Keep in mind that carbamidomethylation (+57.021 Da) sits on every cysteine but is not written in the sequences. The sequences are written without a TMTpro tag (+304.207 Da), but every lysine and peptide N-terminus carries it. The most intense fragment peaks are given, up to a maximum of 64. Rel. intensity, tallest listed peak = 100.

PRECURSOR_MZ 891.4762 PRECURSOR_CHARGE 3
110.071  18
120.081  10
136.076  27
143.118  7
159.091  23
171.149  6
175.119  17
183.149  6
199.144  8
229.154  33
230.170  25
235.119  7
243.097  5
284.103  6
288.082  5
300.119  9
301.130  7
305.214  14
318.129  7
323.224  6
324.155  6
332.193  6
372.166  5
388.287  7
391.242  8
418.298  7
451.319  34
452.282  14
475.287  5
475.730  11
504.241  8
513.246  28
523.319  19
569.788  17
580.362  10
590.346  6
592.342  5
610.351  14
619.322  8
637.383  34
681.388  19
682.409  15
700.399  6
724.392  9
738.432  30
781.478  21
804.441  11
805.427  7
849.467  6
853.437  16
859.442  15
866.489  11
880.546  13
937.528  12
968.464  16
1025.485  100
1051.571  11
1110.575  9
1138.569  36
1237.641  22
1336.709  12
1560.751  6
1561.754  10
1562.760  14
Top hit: FASAGDDGIVVVWNAQTGEK, very high, 99%
Elemental formula: C107[13C]14H188N26[15N]4O37
Calculated monoisotopic mass: 2671.4103 Da
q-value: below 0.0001
From protein: WD repeat-containing protein 41 (WDR41, Q9HAD4)
Protein's organism: Homo sapiens
Precursor neutral mass: 2671.407 Da
Residues whose order the peaks leave open: G5-D6
Fragment assignments:
120.08	imm(F)
159.09	imm(W)
171.15	int(VV-28)
199.14	int(VV)
288.08	int(GDD)
301.13	int(WN)
305.21	whole tag
372.17	int(WNA)
451.32	y1
452.28	b1
523.32	b2
580.36	y2
592.34	b3-18
610.35	b3
619.32	y8^2+
637.38	y3
681.39	b4
738.43	y4
849.47	y5-17
853.44	b6
866.49	y5
937.53	y6
968.46	b7
1025.49	b8
1051.57	y7
1110.58	a9
1138.57	b9
1237.64	b10
1336.71	b11

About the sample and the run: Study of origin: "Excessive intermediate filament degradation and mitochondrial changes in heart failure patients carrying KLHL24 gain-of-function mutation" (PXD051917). Derived from Homo sapiens. For digestion, trypsin was used. Instrument: Orbitrap Exploris 480 (fragmentation by HCD).